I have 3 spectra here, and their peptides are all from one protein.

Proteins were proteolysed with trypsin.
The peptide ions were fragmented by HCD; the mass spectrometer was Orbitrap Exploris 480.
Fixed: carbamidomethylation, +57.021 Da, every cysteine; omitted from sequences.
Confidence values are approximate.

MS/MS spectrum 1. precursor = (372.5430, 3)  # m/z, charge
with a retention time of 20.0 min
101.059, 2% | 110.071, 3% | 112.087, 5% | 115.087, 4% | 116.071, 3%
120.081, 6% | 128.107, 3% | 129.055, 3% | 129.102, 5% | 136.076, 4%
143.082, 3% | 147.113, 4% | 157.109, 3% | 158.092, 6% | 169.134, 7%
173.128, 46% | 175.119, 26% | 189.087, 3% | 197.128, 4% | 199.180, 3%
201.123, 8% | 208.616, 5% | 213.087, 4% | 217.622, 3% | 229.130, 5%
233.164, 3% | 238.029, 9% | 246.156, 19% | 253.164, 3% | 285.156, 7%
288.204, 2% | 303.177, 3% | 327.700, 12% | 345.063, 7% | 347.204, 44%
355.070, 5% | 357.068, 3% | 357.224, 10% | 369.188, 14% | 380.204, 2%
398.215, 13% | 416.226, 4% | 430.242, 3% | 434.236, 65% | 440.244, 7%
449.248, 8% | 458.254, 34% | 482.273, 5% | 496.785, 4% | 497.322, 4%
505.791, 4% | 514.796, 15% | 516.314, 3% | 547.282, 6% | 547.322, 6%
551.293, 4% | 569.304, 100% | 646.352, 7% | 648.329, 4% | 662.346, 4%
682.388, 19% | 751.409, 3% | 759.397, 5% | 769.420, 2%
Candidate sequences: {"SLRPDLSTAR": 0.99}
Peak labels:
112.09,imm(R-NH3)
157.11,y1-H2O+
158.09,y1-NH3+
173.13,a2+
175.12,y1+
189.09,internal ST
201.12,b2+
208.62,y4-H2O++
213.09,internal PD
217.62,y4++
229.13,y2-NH3+
246.16,y2+
285.16,b5++
347.20,y3+
357.22,b3+
369.19,internal RPD
380.20,y7++
416.23,y4-H2O+
434.24,y4+
449.25,y8-H2O++
458.25,y8++
482.27,internal LRPD
505.79,y9-H2O++
514.80,y9++
547.32,y5+
551.29,b5-H2O+
569.30,b5+
662.35,y6+
682.39,b6+
751.41,b7-H2O+
759.40,y7+
769.42,b7+

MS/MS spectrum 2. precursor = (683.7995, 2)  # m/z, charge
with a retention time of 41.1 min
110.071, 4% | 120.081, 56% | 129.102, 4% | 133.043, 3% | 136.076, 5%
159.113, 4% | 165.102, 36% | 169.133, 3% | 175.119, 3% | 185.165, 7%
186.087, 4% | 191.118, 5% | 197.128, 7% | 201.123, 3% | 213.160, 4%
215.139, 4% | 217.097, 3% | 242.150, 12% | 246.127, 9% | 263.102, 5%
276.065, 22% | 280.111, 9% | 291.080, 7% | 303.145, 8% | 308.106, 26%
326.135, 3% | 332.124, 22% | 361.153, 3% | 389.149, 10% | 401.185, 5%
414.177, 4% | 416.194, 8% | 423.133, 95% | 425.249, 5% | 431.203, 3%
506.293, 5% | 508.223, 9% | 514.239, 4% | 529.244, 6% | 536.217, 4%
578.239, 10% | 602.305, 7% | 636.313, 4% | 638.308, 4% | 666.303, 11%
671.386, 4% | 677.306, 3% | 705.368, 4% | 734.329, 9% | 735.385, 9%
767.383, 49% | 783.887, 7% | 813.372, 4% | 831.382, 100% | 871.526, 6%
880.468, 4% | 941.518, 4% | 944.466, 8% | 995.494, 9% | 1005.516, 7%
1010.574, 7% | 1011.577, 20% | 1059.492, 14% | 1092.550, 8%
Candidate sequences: {"FCDLPGVM[Oxidation]QHF": 0.99}
Peak labels:
110.07,imm(H)
120.08,imm(F)
133.04,imm(C(cam))
276.07,internal CD
280.11,a2+
303.15,y2+
308.11,b2+
389.15,internal CDL
401.19,internal PGVM[Oxidation]
414.18,y3-NH3+
416.19,y7++
423.13,b3+
431.20,y3+
508.22,a4+
514.24,y4-CH4SO+
529.24,internal PGVM[Oxidation]Q
536.22,b4+
578.24,y4+
666.30,internal PGVM[Oxidation]QH
677.31,y5+
734.33,y6+
767.38,y7-CH4SO+
831.38,y7+
880.47,y8-CH4SO+
944.47,y8+
995.49,y9-CH4SO+
1059.49,y9+

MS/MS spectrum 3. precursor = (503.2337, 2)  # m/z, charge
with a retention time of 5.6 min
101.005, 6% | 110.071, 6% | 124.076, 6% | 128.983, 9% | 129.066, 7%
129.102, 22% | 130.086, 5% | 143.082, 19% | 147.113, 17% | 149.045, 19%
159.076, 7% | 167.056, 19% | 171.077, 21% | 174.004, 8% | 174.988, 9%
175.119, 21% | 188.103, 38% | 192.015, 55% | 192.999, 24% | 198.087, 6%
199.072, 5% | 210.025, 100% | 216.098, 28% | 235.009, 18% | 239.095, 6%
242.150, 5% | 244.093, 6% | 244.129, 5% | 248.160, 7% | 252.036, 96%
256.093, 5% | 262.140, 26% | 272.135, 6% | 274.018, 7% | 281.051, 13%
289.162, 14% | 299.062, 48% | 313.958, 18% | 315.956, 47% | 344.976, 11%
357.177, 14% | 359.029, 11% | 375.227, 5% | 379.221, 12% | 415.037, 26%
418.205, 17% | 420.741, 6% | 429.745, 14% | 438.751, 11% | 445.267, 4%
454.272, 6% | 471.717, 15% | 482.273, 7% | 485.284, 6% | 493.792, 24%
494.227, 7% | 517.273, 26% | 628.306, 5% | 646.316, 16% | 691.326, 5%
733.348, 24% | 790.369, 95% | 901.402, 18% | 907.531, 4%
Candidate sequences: {"NTGSEVENR": 0.99}
Peak labels:
175.12,y1+
188.10,a2+
198.09,b2-H2O+
199.07,b2-NH3+
216.10,b2+
256.09,b3-NH3+
272.14,y2-NH3+
289.16,y2+
418.21,y3+
494.23,prec-H2O++
517.27,y4+
628.31,y5-H2O+
646.32,y5+
733.35,y6+
790.37,y7+

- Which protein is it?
  Glutamine synthetase (glnA, D6AXW4, Streptomyces albidoflavus).

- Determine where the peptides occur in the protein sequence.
  FCDLPGVMQHF (24-34), SLRPDLSTAR (66-75), NTGSEVENR (159-167).

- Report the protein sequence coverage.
  Covered: 30 of 469 residues = 6%.